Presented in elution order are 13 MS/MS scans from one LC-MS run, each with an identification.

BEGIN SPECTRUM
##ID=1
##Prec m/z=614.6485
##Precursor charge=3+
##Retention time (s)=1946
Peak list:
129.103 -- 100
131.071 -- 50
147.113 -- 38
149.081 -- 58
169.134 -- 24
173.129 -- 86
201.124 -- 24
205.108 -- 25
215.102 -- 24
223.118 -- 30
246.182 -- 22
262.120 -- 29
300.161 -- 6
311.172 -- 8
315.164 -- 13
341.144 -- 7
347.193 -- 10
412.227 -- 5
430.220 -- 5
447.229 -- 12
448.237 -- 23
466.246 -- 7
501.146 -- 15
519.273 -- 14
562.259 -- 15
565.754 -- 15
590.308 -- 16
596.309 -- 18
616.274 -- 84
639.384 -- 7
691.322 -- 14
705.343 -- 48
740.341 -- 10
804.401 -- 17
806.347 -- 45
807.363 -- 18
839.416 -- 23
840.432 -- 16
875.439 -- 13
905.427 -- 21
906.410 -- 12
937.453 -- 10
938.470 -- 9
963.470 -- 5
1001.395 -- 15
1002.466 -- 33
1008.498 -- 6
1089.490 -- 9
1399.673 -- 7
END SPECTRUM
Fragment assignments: [(147.11, "y1"), (246.18, "y2"), (691.32, "y6"), (806.35, "y7"), (905.43, "y8"), (1002.47, "y9"), (1089.49, "y10"), (1399.67, "y13"), (201.12, "b2"), (315.16, "b3"), (639.38, "b6"), (129.10, "y1-H2O"), (223.12, "y4-NH3++"), (412.23, "b8-NH3++"), (839.42, "b16-H2O++"), (173.13, "a2"), (311.17, "internal PVN")]
Proposed sequence: SLNKPVNSPVDDNTDVK
Conf.: 0.99

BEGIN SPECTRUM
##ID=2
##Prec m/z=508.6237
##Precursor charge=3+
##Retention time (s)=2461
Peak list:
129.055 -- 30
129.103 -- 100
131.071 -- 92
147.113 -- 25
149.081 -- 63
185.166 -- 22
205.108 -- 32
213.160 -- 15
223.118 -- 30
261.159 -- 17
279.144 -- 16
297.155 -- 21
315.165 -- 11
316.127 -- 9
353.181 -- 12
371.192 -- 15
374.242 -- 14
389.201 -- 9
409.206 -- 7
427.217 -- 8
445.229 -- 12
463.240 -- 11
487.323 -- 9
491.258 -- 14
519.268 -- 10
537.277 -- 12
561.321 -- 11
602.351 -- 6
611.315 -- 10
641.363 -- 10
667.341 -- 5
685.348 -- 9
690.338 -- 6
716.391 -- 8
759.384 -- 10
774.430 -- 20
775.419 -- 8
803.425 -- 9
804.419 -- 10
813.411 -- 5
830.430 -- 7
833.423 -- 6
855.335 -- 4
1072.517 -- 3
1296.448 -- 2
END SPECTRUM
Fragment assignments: [(147.11, "y1"), (261.16, "y2"), (374.24, "y3"), (487.32, "y4"), (602.35, "y5"), (716.39, "y6"), (830.43, "y7"), (519.27, "b9++"), (129.10, "y1-H2O"), (813.41, "y7-NH3")]
Proposed sequence: IKLPNQNNDILNK
Conf.: 0.90

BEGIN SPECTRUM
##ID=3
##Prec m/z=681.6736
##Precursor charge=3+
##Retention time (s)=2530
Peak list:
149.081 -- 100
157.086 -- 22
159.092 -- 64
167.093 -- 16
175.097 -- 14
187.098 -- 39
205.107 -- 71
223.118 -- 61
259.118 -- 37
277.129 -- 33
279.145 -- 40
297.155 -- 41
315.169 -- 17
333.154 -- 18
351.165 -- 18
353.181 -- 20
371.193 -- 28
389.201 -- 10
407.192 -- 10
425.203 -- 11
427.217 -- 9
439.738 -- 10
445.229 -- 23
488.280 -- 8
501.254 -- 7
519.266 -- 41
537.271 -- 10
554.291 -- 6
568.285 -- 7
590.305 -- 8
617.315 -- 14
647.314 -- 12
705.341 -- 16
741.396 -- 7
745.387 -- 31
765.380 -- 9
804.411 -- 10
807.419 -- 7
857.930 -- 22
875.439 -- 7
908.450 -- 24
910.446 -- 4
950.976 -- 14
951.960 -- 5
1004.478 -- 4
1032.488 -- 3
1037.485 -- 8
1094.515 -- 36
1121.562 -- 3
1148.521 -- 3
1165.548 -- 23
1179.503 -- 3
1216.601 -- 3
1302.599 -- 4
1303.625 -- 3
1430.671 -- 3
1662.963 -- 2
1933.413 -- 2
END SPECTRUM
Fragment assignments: [(488.28, "y4"), (617.32, "y5"), (745.39, "y7"), (908.45, "y8"), (1037.49, "y9"), (1430.67, "y14"), (765.38, "y15++"), (857.93, "y17++"), (950.98, "y18++"), (568.29, "b12++"), (705.34, "b15-NH3++"), (159.09, "W immonium")]
Proposed sequence: AAWGKVGGHAAEYGAEALER
Conf.: 0.90

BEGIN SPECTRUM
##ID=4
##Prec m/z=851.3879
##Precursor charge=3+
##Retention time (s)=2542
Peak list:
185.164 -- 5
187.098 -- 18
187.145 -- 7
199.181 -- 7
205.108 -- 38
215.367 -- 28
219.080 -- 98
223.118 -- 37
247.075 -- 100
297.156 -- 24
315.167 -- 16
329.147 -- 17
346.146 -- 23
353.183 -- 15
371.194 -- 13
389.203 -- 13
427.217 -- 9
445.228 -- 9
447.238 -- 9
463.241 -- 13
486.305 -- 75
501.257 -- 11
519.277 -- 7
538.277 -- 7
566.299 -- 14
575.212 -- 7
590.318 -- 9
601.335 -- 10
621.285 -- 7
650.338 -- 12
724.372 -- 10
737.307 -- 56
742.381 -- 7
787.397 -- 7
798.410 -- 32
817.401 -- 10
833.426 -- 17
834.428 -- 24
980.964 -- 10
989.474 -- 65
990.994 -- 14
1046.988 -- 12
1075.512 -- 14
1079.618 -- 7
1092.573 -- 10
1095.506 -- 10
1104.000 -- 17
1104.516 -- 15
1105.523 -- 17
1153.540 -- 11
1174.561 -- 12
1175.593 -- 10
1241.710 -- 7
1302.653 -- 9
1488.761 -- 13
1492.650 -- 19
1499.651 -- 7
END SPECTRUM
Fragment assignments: [(486.31, "y4"), (601.34, "y5"), (817.40, "y7"), (1174.56, "y10"), (1302.65, "y11"), (1488.76, "y13"), (989.47, "y17++"), (1046.99, "y18++"), (1104.00, "y19++"), (1153.54, "y20++"), (247.08, "b2"), (346.15, "b3"), (575.21, "b5"), (980.96, "y17-NH3++"), (1095.51, "y19-NH3++"), (219.08, "a2"), (329.15, "internal VND")]
Proposed sequence: DMVNDPNYDSVKVEETDDPNKK
Conf.: 0.90

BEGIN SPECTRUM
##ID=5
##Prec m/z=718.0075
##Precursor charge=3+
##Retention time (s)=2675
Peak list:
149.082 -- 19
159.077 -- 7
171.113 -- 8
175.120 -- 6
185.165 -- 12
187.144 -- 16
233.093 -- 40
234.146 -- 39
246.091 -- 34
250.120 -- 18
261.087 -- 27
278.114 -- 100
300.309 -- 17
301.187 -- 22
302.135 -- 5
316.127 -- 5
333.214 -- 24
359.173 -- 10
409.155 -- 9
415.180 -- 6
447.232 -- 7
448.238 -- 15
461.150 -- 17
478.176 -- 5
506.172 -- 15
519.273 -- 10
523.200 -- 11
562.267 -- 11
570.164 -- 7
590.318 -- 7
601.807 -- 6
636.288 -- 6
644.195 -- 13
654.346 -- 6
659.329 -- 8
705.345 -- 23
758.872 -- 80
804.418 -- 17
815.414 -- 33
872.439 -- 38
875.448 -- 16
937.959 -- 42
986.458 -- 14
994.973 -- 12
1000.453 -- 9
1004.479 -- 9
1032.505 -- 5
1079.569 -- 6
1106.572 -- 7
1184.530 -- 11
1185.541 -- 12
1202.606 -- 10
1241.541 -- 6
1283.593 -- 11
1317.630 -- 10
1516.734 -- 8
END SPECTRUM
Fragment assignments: [(234.15, "y2"), (333.21, "y3"), (448.24, "y4"), (1202.61, "y10"), (601.81, "y10++"), (1317.63, "y11"), (659.33, "y11++"), (1516.73, "y13"), (758.87, "y13++"), (815.41, "y14++"), (872.44, "y15++"), (937.96, "y16++"), (994.97, "y17++"), (278.11, "b2"), (409.16, "b3"), (523.20, "b4"), (636.29, "b5"), (986.46, "y17-NH3++"), (261.09, "b2-NH3"), (506.17, "b4-NH3"), (250.12, "a2"), (246.09, "internal NM"), (302.14, "internal DVS"), (359.17, "internal MNI")]
Proposed sequence: YNMNIAQDEINRQNDVSK
Conf.: 0.99

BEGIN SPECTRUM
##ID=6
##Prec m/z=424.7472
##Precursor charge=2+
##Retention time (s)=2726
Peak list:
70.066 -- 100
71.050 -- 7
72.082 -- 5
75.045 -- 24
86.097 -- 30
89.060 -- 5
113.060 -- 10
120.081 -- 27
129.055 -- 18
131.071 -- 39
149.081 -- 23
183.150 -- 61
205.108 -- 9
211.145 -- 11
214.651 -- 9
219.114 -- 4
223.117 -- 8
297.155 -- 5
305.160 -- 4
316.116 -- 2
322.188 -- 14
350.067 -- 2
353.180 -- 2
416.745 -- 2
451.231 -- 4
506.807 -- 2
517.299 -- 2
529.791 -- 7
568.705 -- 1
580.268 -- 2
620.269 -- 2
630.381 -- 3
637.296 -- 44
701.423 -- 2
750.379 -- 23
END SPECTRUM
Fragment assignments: [(630.38, "y5"), (701.42, "y6"), (219.11, "b2"), (86.10, "L/I immonium"), (120.08, "F immonium")]
Proposed sequence: FAELLQK
Conf.: 0.85
Runners-up: anything else (0.15)

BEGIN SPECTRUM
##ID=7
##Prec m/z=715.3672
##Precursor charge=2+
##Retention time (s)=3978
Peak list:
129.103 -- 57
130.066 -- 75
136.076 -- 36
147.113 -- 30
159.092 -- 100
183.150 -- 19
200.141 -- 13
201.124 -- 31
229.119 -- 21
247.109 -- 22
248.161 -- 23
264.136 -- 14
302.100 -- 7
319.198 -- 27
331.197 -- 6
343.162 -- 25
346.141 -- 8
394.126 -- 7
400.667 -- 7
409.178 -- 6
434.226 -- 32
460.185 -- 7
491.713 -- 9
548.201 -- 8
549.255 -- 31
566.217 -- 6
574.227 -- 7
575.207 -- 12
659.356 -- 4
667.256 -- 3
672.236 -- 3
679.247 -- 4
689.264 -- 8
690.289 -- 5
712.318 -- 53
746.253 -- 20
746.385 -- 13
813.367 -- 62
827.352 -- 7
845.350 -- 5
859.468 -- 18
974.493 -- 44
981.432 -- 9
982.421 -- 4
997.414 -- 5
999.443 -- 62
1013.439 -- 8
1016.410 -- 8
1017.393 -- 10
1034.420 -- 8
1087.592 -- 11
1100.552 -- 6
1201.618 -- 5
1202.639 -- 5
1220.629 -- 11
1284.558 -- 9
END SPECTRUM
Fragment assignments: [(659.36, "y5"), (746.39, "y6"), (859.47, "y7"), (974.49, "y8"), (1087.59, "y9"), (1201.62, "y10"), (229.12, "b2"), (343.16, "b3"), (201.12, "a2")]
Proposed sequence: DLNIDLSNEQIR
Conf.: 0.99

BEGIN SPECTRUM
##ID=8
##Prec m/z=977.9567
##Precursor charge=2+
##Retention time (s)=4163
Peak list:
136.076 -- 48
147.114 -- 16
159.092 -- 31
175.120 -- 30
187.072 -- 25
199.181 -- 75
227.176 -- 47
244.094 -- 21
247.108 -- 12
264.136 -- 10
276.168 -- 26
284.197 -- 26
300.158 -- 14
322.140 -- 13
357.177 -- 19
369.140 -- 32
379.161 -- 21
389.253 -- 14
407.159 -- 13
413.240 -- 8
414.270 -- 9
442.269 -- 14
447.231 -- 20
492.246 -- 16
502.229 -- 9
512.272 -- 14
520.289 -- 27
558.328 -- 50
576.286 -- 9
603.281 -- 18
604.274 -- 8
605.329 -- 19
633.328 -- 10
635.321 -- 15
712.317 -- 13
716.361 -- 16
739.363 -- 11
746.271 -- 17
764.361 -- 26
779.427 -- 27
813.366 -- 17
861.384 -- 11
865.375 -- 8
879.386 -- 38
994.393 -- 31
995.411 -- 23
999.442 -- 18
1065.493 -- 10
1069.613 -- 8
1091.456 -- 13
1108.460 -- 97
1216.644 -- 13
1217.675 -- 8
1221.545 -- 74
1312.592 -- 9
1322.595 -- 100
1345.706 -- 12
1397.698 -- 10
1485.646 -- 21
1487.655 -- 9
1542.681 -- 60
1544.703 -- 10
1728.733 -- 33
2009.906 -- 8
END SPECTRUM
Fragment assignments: [(175.12, "y1"), (276.17, "y2"), (389.25, "y3"), (520.29, "y4"), (635.32, "y5"), (764.36, "y6"), (879.39, "y7"), (1108.46, "y9"), (1221.55, "y10"), (1322.60, "y11"), (1485.65, "y12"), (1542.68, "y13"), (1728.73, "y15"), (227.18, "b2"), (284.20, "b3"), (413.24, "b4"), (633.33, "b6"), (861.38, "y7-H2O"), (716.36, "b7-H2O"), (199.18, "a2"), (605.33, "a6"), (187.07, "internal GE"), (244.09, "internal GEG"), (300.16, "internal LGE"), (322.14, "internal GYT"), (357.18, "internal LGEG"), (407.16, "internal GEGY"), (492.25, "internal YTLN"), (136.08, "Y immonium")]
Proposed sequence: ILGEGYTLNDDEDMITR
Conf.: 0.99

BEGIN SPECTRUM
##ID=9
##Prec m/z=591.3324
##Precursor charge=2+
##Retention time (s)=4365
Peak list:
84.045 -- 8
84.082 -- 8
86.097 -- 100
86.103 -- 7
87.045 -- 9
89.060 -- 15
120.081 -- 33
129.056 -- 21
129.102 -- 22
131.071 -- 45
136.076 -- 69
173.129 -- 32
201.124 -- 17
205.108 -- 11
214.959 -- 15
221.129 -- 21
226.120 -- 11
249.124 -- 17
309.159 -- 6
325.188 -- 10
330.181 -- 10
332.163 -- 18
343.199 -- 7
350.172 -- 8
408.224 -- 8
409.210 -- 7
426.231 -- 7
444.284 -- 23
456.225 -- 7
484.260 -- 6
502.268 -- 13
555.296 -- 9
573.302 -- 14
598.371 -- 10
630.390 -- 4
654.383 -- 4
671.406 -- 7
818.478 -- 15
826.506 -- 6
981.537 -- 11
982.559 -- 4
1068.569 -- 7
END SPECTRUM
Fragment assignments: [(444.28, "y4"), (671.41, "y6"), (818.48, "y7"), (981.54, "y8"), (1068.57, "y9"), (201.12, "b2"), (129.10, "y1-H2O"), (654.38, "y6-NH3"), (173.13, "a2"), (325.19, "internal NLP"), (84.08, "K-NH3 immonium"), (86.10, "L/I immonium"), (120.08, "F immonium"), (136.08, "Y immonium")]
Proposed sequence: LSYFNLPSLK
Conf.: 0.99

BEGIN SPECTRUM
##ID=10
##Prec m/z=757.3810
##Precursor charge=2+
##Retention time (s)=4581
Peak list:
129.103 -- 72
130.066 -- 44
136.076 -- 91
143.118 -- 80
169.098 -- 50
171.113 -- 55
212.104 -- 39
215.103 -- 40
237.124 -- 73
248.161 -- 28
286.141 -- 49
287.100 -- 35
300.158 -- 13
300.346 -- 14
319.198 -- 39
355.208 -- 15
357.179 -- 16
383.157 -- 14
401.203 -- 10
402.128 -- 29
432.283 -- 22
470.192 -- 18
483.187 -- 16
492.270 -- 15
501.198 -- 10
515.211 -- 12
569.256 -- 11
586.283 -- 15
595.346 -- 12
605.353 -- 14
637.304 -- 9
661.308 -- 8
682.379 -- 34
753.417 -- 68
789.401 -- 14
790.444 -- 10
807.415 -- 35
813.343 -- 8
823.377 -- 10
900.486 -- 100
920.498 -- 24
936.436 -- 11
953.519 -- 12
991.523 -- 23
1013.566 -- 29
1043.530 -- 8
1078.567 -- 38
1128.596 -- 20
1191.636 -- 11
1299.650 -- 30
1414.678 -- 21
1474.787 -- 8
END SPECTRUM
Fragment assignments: [(248.16, "y2"), (319.20, "y3"), (432.28, "y4"), (595.35, "y5"), (682.38, "y6"), (753.42, "y7"), (900.49, "y8"), (1013.57, "y9"), (1128.60, "y10"), (1299.65, "y12"), (1414.68, "y13"), (215.10, "b2"), (501.20, "b5"), (129.10, "y1-H2O"), (483.19, "b5-H2O"), (287.10, "internal DGN"), (402.13, "internal DGND"), (136.08, "Y immonium")]
Proposed sequence: VDGNDLFASYLATK
Conf.: 0.99

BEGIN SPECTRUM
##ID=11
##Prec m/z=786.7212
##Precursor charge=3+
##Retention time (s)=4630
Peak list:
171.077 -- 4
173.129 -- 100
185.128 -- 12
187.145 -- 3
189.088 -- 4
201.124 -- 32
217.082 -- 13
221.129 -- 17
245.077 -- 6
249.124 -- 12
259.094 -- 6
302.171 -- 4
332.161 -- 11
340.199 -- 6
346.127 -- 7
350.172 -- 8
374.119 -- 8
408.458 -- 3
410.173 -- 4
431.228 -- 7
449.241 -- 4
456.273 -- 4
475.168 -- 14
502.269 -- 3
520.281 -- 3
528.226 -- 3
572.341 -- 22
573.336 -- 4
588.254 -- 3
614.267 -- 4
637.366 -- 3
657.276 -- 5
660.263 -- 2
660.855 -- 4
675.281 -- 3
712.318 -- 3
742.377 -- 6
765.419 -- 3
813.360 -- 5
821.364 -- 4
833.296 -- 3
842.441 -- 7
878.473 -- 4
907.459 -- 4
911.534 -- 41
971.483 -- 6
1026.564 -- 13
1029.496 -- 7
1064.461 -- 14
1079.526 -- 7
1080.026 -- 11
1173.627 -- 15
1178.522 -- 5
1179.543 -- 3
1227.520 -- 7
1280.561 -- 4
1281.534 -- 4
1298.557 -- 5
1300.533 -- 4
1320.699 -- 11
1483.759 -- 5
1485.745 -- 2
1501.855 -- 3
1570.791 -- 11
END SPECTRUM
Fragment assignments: [(572.34, "y5"), (911.53, "y8"), (456.27, "y8++"), (1026.56, "y9"), (1173.63, "y10"), (1320.70, "y11"), (660.86, "y11++"), (1483.76, "y12"), (742.38, "y12++"), (1570.79, "y13"), (842.44, "y14++"), (971.48, "y16++"), (1079.53, "y18++"), (201.12, "b2"), (302.17, "b3"), (675.28, "b6"), (528.23, "b5-H2O"), (657.28, "b6-H2O"), (173.13, "a2"), (189.09, "internal TD-CO"), (217.08, "internal TD"), (245.08, "internal DE"), (259.09, "internal EE"), (340.20, "internal PNK"), (346.13, "internal TDE"), (374.12, "internal DEE"), (410.17, "internal FFD"), (475.17, "internal TDEE"), (637.37, "internal PNKPSL"), (1080.03, "y18++ 13C")]
Proposed sequence: SLTDEEISYFFDPNKPSLQK
Conf.: 0.99

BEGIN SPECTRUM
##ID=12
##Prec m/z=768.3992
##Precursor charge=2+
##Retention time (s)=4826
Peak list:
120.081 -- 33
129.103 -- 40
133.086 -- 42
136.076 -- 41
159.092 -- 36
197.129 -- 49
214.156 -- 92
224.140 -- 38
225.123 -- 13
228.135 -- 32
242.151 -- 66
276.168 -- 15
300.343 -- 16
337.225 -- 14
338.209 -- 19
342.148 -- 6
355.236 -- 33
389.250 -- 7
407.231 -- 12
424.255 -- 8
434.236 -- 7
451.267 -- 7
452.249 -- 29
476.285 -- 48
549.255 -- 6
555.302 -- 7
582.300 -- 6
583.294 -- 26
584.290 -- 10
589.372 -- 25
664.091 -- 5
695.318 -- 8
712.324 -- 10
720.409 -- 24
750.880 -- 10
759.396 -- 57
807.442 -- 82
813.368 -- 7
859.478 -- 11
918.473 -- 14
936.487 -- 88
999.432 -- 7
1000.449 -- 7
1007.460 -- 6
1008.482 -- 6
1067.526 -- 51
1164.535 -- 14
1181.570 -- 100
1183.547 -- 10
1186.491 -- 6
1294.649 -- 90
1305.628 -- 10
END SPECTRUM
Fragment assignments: [(276.17, "y2"), (389.25, "y3"), (476.29, "y4"), (589.37, "y5"), (720.41, "y6"), (807.44, "y7"), (936.49, "y8"), (1067.53, "y9"), (1181.57, "y10"), (1294.65, "y11"), (242.15, "b2"), (355.24, "b3"), (918.47, "y8-H2O"), (1164.54, "y10-NH3"), (224.14, "b2-H2O"), (225.12, "b2-NH3"), (337.23, "b3-H2O"), (338.21, "b3-NH3"), (451.27, "b4-H2O"), (452.25, "b4-NH3"), (583.29, "b5-NH3"), (214.16, "a2"), (759.40, "parent-H2O++"), (228.14, "internal LN")]
Proposed sequence: QLLNMESMISLTR
Conf.: 0.99

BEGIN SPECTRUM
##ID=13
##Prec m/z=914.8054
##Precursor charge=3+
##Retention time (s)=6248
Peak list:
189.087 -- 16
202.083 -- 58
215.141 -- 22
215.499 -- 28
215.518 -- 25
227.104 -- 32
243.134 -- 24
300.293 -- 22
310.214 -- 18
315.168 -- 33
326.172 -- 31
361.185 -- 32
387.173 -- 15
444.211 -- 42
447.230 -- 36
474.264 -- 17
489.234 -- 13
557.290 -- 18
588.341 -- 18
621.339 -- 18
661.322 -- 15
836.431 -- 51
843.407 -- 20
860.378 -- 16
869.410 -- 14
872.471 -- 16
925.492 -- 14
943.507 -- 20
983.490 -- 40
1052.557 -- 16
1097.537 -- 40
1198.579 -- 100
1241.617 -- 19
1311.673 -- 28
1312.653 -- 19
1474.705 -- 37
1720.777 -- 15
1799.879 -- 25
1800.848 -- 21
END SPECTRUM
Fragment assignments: [(361.19, "y3"), (474.26, "y4"), (621.34, "y5"), (836.43, "y7"), (983.49, "y8"), (1097.54, "y9"), (1198.58, "y10"), (1311.67, "y11"), (1474.71, "y12"), (1799.88, "y15"), (202.08, "b2"), (315.17, "b3"), (444.21, "b4"), (557.29, "b5"), (872.47, "b8"), (943.51, "b9"), (843.41, "y14-NH3++"), (925.49, "b9-H2O"), (215.14, "internal IT"), (227.10, "internal PE"), (243.13, "internal IE"), (326.17, "internal PEV"), (489.23, "internal PEVY")]
Proposed sequence: SNIEITTLAPEVYITNFNTFIGER
Conf.: 0.99

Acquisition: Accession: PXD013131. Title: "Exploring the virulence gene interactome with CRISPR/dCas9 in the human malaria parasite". The sample material stems from Plasmodium falciparum 3D7. Formaldehyde cross-linked ring-stage parasites, nuclear chromatin sonicated, anti-HA immunoprecipitation of dCas9-3HA, on-bead trypsin/LysC digestion, C18 StageTip desalting; nanoLC-MS/MS data-dependent label-free on Q Exactive HF-X. For digestion, trypsin was used. Which instrument and fragmentation? Q Exactive HF-X and HCD.